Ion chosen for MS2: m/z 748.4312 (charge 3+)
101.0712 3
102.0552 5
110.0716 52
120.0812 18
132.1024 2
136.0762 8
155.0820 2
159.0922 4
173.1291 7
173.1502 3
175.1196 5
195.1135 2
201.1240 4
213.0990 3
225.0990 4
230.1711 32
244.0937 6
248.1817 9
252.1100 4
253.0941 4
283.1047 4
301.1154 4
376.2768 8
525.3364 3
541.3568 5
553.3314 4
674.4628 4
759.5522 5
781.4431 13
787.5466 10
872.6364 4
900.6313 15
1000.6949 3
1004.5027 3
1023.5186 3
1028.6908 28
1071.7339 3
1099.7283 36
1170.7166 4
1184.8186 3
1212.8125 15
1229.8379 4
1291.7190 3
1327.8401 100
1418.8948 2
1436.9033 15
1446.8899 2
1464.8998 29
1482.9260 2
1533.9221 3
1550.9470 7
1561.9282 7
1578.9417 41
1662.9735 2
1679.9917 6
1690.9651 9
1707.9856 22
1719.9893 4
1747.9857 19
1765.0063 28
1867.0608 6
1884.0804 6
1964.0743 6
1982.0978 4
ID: [+229.1629]-SK[+229.1629]LIQAIDHNEGFSLI
Posterior probability: 99%
Modified residues: a TMT 6/10/11-plex tag on the N-terminus and a TMT 6/10/11-plex tag on K2; Theoretical neutral mass: 2242.2727 Da; Precursor error: -0.4 ppm; Share of listed intensity explained: 84%; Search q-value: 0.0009; Taxon: Homo sapiens; Precursor neutral mass: 2242.272 Da
Explained peaks: 101.0712 = Imm-Q; 102.0552 = Imm-E; 110.0716 = Imm-H; 120.0812 = Imm-F; 132.1024 = y1; 173.1291 = internal-SL-CO; 201.1240 = internal-SL; 225.0990 = internal-DH-CO; 230.1711 = whole tag; 244.0937 = internal-NE; 252.1100 = internal-HN; 253.0941 = internal-DH; 283.1047 = internal-NEG-H2O; 301.1154 = internal-NEG; 541.3568 = b6-H2O++; 674.4628 = b2; 759.5522 = a3; 787.5466 = b3; 872.6364 = a4; 900.6313 = b4; 1000.6949 = a5; 1028.6908 = b5; 1071.7339 = a6; 1099.7283 = b6; 1184.8186 = a7; 1212.8125 = b7; 1327.8401 = b8; 1436.9033 = a9; 1446.8899 = b9-H2O; 1464.8998 = b9; 1550.9470 = a10; 1561.9282 = b10-NH3; 1578.9417 = b10; 1679.9917 = a11; 1690.9651 = b11-NH3; 1707.9856 = b11; 1747.9857 = b12-NH3; 1765.0063 = b12; 1982.0978 = b14-NH3

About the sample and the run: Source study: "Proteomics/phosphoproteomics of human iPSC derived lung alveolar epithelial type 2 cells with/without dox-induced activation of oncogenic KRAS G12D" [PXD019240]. Species sampled: Homo sapiens. Conditions of this sample: strain: iPSC line with NKX2-1 GFP and SFTPC tdTomato reporters; material: iPSC-derived alveolar epithelial type 2 cells; genotype: doxycycline-inducible KRAS G12D in AAVS1; extract: whole proteome; tmt mix: doxycycline vs vehicle. Proteolytic enzyme: trypsin. Instrument of acquisition: Q Exactive HF-X. These are deconvoluted peaks, so an ion of higher charge, the precursor included, can appear at its 1+ m/z.